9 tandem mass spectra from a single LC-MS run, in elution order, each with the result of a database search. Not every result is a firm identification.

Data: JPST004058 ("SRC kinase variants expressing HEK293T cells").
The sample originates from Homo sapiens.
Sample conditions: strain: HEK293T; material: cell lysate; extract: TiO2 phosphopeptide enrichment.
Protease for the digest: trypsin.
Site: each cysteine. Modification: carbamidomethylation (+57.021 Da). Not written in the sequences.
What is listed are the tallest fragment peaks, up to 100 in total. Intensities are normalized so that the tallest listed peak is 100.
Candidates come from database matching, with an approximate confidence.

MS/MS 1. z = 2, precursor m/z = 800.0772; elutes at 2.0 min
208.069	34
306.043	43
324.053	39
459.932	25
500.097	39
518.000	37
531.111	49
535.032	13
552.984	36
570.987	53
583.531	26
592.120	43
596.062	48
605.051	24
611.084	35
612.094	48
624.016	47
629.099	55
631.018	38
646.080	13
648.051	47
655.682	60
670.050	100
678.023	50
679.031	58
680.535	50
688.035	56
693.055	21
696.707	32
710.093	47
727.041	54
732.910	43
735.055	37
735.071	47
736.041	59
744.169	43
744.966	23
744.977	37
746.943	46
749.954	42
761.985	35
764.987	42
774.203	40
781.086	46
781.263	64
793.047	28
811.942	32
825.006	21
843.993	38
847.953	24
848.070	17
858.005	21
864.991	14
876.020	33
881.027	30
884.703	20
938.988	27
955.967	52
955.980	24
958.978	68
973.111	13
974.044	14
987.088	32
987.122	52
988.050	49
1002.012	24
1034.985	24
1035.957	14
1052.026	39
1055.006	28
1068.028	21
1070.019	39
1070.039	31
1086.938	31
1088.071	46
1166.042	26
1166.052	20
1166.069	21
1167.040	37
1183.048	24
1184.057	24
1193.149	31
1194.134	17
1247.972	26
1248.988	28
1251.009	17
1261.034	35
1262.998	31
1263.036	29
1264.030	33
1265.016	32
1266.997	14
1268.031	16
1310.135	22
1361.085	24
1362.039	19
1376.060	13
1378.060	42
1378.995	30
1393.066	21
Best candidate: no reliable match

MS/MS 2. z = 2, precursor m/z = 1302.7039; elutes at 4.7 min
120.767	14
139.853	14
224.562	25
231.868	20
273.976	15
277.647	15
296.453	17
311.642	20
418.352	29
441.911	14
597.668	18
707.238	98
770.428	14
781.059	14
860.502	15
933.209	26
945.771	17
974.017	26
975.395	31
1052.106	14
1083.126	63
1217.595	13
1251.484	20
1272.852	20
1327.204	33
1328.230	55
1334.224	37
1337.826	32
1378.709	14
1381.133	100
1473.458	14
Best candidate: no peptide assigned

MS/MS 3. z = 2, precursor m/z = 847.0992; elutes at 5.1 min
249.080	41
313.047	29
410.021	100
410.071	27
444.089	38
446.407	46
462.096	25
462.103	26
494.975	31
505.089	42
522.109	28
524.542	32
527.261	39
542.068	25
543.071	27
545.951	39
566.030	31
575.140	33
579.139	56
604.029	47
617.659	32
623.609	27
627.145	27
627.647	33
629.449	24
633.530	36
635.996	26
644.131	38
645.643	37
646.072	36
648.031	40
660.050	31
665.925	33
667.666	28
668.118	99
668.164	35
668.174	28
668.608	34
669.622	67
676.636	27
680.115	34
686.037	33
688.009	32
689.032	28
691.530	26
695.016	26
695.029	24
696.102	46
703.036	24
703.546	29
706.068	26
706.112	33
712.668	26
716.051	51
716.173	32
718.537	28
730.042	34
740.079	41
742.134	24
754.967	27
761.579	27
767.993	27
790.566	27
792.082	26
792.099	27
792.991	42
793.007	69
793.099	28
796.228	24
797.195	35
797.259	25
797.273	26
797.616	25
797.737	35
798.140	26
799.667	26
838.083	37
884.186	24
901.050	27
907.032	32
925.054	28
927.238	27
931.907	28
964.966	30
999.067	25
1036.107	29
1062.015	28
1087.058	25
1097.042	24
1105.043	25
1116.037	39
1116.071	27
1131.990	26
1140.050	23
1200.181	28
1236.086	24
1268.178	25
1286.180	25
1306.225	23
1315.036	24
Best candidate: unknown

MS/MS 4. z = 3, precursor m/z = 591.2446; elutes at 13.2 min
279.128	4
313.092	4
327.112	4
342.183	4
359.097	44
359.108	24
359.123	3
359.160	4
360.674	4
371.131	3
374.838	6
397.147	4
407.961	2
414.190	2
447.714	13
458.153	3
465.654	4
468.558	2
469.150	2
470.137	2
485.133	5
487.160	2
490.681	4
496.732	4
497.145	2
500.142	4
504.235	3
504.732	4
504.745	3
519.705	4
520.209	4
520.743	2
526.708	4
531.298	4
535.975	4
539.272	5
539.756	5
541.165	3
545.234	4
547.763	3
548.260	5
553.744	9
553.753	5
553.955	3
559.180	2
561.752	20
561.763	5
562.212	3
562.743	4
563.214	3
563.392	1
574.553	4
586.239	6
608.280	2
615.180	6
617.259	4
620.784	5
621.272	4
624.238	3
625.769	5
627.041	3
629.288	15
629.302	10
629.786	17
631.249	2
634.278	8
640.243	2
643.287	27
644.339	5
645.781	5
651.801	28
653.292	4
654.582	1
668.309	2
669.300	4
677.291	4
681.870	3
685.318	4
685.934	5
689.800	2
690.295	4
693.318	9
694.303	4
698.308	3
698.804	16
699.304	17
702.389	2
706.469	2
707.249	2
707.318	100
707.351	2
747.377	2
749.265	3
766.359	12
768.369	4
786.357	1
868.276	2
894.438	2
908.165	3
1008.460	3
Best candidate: unknown

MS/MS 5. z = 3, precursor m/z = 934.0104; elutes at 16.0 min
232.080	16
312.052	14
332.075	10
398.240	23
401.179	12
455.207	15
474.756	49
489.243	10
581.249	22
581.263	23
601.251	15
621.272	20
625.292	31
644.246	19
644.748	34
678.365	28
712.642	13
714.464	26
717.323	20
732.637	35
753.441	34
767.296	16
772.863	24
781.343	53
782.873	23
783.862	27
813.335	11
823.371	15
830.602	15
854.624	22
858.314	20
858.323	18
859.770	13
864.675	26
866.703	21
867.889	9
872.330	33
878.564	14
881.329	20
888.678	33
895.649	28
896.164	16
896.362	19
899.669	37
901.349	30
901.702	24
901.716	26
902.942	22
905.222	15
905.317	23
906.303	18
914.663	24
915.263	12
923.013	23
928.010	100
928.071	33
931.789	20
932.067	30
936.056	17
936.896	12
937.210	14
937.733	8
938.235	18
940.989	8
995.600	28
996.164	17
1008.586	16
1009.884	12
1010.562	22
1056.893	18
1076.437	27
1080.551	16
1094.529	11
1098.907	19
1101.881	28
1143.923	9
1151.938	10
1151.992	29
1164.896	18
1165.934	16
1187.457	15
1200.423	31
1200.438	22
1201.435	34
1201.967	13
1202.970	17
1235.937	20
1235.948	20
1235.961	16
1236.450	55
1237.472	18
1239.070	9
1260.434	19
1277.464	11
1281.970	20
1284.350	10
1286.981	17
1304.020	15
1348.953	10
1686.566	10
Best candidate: NNTAAET[+79.9663]EDDES[+79.9663]DGEDRGGGTSGSLR
Posterior probability: 0.20
Other candidates: NNTAAET[+79.9663]EDDESDGEDRGGGTS[+79.9663]GSLR - 0.20; NNTAAET[+79.9663]EDDESDGEDRGGGTSGS[+79.9663]LR - 0.20; NNTAAET[+79.9663]EDDESDGEDRGGGT[+79.9663]SGSLR - 0.10; anything else - 0.30
The peaks do not settle the modification site.
Fragment matches, taking the likeliest candidate:
928.010,p-H2O^3
1236.450,y23^2 iso1
781.343,y16-H3PO4^2
1200.423,y22^2
901.349,p-H3PO4^3
1235.948,y23^2
896.362,y18-H3PO4^2
1237.472,y24-H3PO4^2
1164.896,y21^2
601.251,b6
401.179,b4
1009.884,y19^2
1277.464,y24-H2O^2
813.335,b8-H3PO4

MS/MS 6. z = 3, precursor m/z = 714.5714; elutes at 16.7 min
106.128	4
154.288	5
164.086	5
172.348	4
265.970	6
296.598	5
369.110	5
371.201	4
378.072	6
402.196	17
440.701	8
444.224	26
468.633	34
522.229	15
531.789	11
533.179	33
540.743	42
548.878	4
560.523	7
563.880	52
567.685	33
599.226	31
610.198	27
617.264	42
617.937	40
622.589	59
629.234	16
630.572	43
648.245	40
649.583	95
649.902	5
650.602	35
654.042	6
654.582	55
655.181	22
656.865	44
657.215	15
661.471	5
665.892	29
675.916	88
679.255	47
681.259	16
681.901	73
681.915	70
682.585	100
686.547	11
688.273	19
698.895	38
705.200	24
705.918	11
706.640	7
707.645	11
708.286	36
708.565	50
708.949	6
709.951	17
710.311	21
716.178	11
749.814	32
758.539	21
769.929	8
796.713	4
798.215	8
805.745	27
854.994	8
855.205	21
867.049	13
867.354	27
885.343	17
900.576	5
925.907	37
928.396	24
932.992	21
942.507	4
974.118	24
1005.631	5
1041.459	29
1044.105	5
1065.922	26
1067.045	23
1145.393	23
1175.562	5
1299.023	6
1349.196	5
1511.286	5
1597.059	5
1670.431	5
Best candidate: no reliable match

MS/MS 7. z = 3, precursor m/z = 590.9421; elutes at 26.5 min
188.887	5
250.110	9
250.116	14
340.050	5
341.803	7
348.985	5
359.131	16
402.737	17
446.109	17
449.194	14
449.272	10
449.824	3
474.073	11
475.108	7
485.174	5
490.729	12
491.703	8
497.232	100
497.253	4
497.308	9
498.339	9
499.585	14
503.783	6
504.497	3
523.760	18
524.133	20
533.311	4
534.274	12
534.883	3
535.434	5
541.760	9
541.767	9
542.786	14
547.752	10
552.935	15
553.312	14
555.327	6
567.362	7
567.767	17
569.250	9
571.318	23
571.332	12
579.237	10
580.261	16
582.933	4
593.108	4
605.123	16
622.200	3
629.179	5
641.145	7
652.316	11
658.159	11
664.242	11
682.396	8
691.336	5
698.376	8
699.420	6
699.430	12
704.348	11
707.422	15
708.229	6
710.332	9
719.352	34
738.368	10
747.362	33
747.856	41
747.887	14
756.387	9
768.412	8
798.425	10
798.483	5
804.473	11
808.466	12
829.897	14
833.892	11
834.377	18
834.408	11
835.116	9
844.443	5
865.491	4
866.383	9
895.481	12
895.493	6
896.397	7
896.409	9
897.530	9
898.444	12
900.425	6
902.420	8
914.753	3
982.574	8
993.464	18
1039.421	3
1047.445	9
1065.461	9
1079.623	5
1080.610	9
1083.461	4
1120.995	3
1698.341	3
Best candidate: not identified

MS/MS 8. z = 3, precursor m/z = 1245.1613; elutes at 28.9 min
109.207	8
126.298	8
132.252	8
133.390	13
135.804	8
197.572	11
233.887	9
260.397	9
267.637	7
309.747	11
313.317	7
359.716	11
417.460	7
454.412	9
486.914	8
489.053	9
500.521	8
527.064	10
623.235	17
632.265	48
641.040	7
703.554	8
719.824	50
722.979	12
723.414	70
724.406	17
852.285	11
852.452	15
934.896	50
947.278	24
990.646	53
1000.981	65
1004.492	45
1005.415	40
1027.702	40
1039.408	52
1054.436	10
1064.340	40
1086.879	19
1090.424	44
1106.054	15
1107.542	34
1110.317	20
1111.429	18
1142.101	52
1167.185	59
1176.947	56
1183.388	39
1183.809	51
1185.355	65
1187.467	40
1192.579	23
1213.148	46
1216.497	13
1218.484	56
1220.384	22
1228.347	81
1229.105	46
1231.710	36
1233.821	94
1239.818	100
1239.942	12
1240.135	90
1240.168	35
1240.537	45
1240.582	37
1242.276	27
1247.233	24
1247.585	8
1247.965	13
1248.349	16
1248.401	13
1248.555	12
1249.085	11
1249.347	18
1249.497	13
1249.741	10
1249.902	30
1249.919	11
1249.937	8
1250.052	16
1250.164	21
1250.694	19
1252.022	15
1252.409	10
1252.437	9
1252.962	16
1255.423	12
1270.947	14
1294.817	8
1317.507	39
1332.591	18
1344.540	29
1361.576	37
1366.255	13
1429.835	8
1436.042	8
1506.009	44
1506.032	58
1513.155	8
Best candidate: QGSGSSQPM[+15.9949]EVQEGY[+79.9663]GFGSGDDPY[+79.9663]SSAEPHVSGVK
Posterior probability: 0.55
Other candidates: anything else - 0.45
Fragment matches:
723.414,y7
934.896,y18^2
632.265,b7
1361.576,b13
1344.540,b13-NH3
852.452,y8

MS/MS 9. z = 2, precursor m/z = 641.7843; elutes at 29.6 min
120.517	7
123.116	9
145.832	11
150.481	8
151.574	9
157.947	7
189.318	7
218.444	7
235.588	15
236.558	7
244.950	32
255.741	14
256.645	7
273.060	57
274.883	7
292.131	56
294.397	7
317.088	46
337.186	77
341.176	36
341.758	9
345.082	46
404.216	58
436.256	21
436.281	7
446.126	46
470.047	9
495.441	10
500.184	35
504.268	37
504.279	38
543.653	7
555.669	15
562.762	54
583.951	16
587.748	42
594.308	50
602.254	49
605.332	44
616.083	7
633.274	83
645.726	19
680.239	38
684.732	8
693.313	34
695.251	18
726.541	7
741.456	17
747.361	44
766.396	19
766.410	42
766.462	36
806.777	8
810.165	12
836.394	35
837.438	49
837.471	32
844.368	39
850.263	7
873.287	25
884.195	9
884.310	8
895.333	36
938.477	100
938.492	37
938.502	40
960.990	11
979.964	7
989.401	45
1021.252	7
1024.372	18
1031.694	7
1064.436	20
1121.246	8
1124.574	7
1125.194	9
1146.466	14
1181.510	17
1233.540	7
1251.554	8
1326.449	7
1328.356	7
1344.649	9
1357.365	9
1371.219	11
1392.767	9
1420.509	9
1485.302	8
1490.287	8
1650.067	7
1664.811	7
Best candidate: TY[+79.9663]TAYVDLEK
Posterior probability: 0.99
Modified residues: phosphorylation on Y2; Chemical formula: C55H84N11O22P; Error: +0.8 ppm
Fragment matches:
938.477,y8
633.274,p-NH3^2
837.438,y7
345.082,b2
446.126,b3
317.088,a2
989.401,b8-H2O
680.239,b5
504.268,y4
766.396,y6
1181.510,y9